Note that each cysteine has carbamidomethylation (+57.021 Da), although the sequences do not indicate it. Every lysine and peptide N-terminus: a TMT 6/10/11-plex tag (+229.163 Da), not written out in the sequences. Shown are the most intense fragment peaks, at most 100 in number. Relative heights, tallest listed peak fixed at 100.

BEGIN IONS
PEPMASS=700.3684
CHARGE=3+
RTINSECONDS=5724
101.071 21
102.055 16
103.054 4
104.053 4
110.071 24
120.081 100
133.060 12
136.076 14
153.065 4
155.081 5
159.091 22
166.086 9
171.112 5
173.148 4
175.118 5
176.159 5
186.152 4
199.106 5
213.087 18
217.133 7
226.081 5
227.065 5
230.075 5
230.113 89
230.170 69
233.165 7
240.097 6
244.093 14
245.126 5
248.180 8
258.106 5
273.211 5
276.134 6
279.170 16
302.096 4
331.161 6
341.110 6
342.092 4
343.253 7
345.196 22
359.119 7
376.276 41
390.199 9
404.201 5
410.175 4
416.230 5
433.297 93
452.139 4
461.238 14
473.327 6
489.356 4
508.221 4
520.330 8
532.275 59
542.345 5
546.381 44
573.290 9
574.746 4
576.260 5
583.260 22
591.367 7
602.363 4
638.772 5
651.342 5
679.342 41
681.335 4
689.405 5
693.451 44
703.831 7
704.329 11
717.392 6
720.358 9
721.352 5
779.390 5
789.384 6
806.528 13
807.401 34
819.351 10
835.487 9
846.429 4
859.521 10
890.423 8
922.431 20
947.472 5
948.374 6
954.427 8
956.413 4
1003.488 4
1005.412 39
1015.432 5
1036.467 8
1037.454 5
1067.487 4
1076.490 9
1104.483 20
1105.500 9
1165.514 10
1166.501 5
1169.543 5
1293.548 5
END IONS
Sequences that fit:
* CAAFQDNEQLFLGK - 0.99
Modified residues: only the fixed ones
Monoisotopic mass: 2098.0923 Da
Protein match: Albumin (ALB, P49822)
Protein positions: 148-161
Protein's organism: Canis lupus
Termini: one end was not made by the enzyme
Interpreted peaks: 120.081 [F immonium], 433.297 [y2], 230.170 [whole tag], 532.275 [b3], 546.381 [y3], 693.451 [y4], 679.342 [b4], 376.276 [y1], 807.401 [b5], 101.071 [Q immonium], 922.431 [b6], 102.055 [E immonium], 461.238 [b2], 806.528 [y5], 1165.514 [b8], 390.199 [b1], 1036.467 [b7], 359.119 [internal-DNE], 789.384 [b5-H2O], 341.110 [internal-DNE-H2O]

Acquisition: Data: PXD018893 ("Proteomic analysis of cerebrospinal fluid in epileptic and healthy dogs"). This sample is of Canis lupus familiaris origin. Cerebrospinal fluid proteomes of healthy dogs, dogs with idiopathic epilepsy with or without antiepileptic medication, and dogs with seizures due to structural brain abnormalities were compared. Individual samples were TMT-labelled and multiplexed with a pooled internal standard. CSF proteins (35 µg) reduced, alkylated, acetone-precipitated, trypsin-digested, TMT sixplex labelled with pooled internal standard; nanoLC on 50 cm PepMap C18, 120 min gradient, Q Exactive Plus positive mode DDA Top8 with HCD. Conditions of this sample: material: cerebrospinal fluid. Digestion enzyme: trypsin. Acquisition instrument: Q Exactive Plus.